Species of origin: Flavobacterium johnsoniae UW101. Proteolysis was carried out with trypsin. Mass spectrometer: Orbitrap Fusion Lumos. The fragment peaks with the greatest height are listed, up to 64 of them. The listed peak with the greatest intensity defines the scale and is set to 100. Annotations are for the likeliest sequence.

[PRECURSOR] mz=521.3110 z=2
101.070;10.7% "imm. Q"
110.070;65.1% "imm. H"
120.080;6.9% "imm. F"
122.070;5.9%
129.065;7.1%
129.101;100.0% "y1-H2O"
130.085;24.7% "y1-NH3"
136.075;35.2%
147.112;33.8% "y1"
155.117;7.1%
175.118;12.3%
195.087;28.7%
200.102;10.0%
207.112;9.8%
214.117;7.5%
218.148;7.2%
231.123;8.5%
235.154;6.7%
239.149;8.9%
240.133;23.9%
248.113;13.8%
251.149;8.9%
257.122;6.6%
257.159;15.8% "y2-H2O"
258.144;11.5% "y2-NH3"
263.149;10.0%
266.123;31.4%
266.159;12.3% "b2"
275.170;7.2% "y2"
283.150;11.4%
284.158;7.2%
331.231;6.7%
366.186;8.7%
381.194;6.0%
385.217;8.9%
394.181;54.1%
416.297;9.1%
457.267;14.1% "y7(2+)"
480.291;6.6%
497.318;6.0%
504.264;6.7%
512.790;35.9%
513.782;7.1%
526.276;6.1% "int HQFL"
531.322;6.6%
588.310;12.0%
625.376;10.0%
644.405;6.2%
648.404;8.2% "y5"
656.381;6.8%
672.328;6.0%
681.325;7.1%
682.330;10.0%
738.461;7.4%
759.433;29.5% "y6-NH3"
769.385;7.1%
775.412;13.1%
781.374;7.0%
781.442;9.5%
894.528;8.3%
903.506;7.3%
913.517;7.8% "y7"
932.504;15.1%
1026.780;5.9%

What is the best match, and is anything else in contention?
KHQFLIQK, secure

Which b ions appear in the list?
b2.

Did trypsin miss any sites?
1 in total, after K1.